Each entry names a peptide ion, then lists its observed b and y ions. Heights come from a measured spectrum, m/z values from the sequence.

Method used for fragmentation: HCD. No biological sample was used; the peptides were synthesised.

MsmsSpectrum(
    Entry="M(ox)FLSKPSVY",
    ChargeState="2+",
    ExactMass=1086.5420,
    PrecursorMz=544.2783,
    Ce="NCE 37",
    mz_values=[182.081, 281.150, 295.111, 368.182, 408.195, 465.234, 495.227, 593.329, 680.361, 793.445, 807.407, 940.514],
    intensity_values=[64, 27, 38, 5, 36, 100, 5, 24, 24, 13, 2, 2],
    assignment=["y1", "y2", "b2", "y3", "b3", "y4", "b4", "y5", "y6", "y7", "b7", "y8"]
)

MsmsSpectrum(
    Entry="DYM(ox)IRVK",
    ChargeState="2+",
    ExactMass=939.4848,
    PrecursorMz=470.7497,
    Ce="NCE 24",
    mz_values=[147.113, 246.181, 279.098, 331.705, 348.163, 397.697, 402.282, 413.236, 426.133, 515.366, 539.217, 662.402, 695.318, 794.387, 825.465],
    intensity_values=[14, 8, 23, 25, 4, 1, 21, 100, 20, 42, 1, 61, 11, 14, 1],
    assignment=["y1", "y2", "b2", "y5^2", "b5^2", "b6^2", "y3", "y6^2", "b3", "y4", "b4", "y5", "b5", "b6", "y6"]
)

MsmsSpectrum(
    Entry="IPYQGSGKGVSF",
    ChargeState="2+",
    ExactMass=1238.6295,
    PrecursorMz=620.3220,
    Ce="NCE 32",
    mz_values=[166.086, 211.144, 253.118, 352.187, 374.207, 433.722, 444.732, 494.267, 502.266, 515.254, 537.303, 537.783, 559.287, 563.780, 594.325, 681.357, 703.341, 738.378, 831.436, 866.437, 888.457, 987.526, 1029.500, 1126.553],
    intensity_values=[26, 28, 48, 1, 9, 2, 5, 5, 9, 7, 6, 3, 2, 100, 10, 9, 4, 62, 9, 30, 10, 12, 51, 18],
    assignment=["y1", "b2", "y2", "y3", "b3", "y9^2", "b9^2", "b10^2", "b4", "y10^2", "y5", "b11^2", "b5", "y11^2", "y6", "y7", "b7", "y8", "b8", "y9", "b9", "b10", "y10", "y11"]
)

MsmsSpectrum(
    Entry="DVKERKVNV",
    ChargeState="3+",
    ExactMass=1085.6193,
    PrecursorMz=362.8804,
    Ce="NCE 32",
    mz_values=[118.086, 215.103, 378.722, 428.256, 436.769, 485.277, 628.341, 756.436],
    intensity_values=[56, 29, 88, 86, 100, 17, 30, 44],
    assignment=["y1", "b2", "b6^2", "b7^2", "y7^2", "b8^2", "b5", "b6"]
)

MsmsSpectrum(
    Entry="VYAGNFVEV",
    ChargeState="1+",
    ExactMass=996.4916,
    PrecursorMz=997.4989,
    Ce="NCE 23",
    mz_values=[247.129, 263.139, 334.176, 346.197, 391.198, 493.266, 505.241, 652.309, 664.330, 735.367, 751.377, 880.420, 898.430],
    intensity_values=[2, 4, 3, 4, 2, 5, 18, 83, 9, 33, 100, 64, 6],
    assignment=["y2", "b2", "b3", "y3", "b4", "y4", "b5", "b6", "y6", "y7", "b7", "b8", "y8"]
)

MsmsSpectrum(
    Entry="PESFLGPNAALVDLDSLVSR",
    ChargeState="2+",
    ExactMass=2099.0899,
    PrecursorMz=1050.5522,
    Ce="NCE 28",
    mz_values=[175.119, 227.103, 262.151, 314.135, 361.219, 461.203, 561.336, 574.287, 631.309, 676.362, 789.446, 820.454, 904.473, 913.441, 984.479, 1003.542, 1116.626, 1187.663, 1196.631, 1258.700, 1469.796, 1526.817, 1639.901],
    intensity_values=[12, 30, 16, 32, 8, 38, 29, 40, 16, 14, 28, 8, 44, 15, 17, 35, 36, 33, 14, 18, 83, 100, 24],
    assignment=["y1", "b2", "y2", "b3", "y3", "b4", "y5", "b5", "b6", "y6", "y7", "y16^2", "y8", "b9", "b10", "y9", "y10", "y11", "b12", "y12", "y14", "y15", "y16"]
)